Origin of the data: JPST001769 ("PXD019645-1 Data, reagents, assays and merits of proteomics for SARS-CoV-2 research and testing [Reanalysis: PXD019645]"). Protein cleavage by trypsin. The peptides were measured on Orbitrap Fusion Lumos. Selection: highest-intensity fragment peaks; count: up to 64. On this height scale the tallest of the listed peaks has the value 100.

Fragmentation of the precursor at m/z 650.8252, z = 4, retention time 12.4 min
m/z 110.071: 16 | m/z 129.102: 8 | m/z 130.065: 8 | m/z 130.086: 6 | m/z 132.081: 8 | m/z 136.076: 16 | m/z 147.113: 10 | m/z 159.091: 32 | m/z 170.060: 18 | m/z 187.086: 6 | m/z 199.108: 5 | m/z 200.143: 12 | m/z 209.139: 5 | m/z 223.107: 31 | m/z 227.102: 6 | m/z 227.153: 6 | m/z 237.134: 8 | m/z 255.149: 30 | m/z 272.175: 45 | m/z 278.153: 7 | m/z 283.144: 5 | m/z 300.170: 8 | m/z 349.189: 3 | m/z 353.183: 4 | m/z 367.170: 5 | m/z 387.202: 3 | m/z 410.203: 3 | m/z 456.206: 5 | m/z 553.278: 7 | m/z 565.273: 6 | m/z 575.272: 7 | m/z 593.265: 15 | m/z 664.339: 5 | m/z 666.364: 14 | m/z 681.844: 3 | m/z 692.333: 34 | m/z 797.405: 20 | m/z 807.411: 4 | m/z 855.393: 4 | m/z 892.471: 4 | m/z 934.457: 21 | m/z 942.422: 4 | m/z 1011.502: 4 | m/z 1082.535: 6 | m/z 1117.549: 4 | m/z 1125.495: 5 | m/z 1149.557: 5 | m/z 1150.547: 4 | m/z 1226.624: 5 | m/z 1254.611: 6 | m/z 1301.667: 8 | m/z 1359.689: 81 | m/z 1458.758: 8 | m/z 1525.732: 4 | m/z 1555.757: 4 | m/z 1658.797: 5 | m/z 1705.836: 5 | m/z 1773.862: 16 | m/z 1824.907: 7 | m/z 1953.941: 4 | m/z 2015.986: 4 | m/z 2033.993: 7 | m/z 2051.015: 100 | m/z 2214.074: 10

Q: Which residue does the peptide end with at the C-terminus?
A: Lysine, i.e. K.

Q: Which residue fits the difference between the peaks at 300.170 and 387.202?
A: Observed difference: 87.032. Matching residue: serine (S). Residue mass: 87.032.

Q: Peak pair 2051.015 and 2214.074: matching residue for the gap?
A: The interval measures 163.059 and matches tyrosine (Y), residue mass 163.063.

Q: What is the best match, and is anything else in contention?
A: WLSYPETQHVPLSQHMLGFAMK - almost certain, 99%

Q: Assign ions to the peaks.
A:
110.071,Imm-H
129.102,y1-H2O
130.086,y1-NH3
136.076,Imm-Y
147.113,y1
159.091,Imm-W
199.108,PE-CO internal
209.139,HV-CO internal
227.102,PE internal
237.134,HV internal
272.175,a2
278.153,y2
300.170,b2
349.189,y3
367.170,TQH internal
387.202,b3
456.206,PETQ internal
553.278,y5
593.265,PETQH internal
666.364,y6
692.333,PETQHV internal
797.405,y7
934.457,y8
1117.549,b19-H2O²⁺
1125.495,b9-NH3
1149.557,y10
1359.689,y12
1458.758,y13
1824.907,y16
2033.993,y18-NH3
2051.015,y18
2214.074,y19